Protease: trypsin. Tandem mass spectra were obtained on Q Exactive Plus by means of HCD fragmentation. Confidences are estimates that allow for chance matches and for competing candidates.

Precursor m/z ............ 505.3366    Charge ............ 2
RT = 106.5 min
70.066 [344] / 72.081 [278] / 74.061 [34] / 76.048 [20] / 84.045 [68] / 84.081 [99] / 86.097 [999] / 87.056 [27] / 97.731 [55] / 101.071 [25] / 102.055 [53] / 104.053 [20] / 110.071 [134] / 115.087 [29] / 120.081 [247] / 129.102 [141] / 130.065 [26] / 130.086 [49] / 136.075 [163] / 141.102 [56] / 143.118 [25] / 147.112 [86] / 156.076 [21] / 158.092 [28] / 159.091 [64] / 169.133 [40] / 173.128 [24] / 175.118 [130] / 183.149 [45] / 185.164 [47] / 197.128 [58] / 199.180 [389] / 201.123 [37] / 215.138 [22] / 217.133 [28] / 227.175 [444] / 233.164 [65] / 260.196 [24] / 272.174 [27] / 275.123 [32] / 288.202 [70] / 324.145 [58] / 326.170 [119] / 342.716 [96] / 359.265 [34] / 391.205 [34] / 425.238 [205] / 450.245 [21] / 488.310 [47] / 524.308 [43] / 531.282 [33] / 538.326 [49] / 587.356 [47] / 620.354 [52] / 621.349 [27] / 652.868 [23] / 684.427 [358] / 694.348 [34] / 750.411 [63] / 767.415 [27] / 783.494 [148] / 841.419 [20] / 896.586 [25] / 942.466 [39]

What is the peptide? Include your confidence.
#1 ILVPVEVIK | very high

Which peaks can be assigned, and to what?
mz,ion
86.097,immonium L/I
227.175,b2
199.180,a2
684.427,y6
70.066,immonium P
72.081,immonium V
425.238,int VPVE
783.494,y7
129.102,y1-H2O
326.170,int PVE
84.081,immonium K-NH3
342.716,y6++
147.112,y1
84.045,immonium E-H2O
197.128,int VP
102.055,immonium E
130.086,y1-NH3
488.310,y4
169.133,int VP-CO
359.265,y3
896.586,y8
260.196,y2

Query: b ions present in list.
b2.

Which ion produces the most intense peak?
You are looking at immonium L/I at m/z 86.097, which corresponds to the immonium ion of leucine or isoleucine.